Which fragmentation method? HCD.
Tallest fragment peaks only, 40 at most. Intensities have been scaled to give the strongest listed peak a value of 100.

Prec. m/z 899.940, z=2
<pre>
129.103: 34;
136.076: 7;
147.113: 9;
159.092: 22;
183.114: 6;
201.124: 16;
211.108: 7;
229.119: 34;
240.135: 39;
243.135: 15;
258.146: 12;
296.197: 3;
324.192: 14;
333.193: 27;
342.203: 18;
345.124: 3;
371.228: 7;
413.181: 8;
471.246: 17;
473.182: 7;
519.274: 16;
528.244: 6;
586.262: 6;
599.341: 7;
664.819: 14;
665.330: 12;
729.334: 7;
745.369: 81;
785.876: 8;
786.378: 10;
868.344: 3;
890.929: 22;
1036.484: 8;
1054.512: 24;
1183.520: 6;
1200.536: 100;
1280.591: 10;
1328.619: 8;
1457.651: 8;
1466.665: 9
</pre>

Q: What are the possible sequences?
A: EVIEKPENDPEWWK (confidence 99%)

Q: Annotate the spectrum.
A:
mz,ion
147.113,y1
333.193,y2
519.274,y3
745.369,y5
1200.536,y9
1328.619,y10
664.819,y10(2+)
729.334,y11(2+)
785.876,y12(2+)
229.119,b2
342.203,b3
471.246,b4
599.341,b5
1054.512,b9
1280.591,b11
1466.665,b12
129.103,y1-18
1183.520,y9-17
211.108,b2-18
324.192,b3-18
1036.484,b9-18
201.124,a2
890.929,parent-18(2+)
240.135,EK-18 internal
243.135,IE internal
258.146,EK internal
371.228,IEK internal
413.181,PEW internal
159.092,imm(W)
786.378,y12(2+) 13C

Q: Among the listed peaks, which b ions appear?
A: b2, b3, b4, b5, b9, b11 and b12.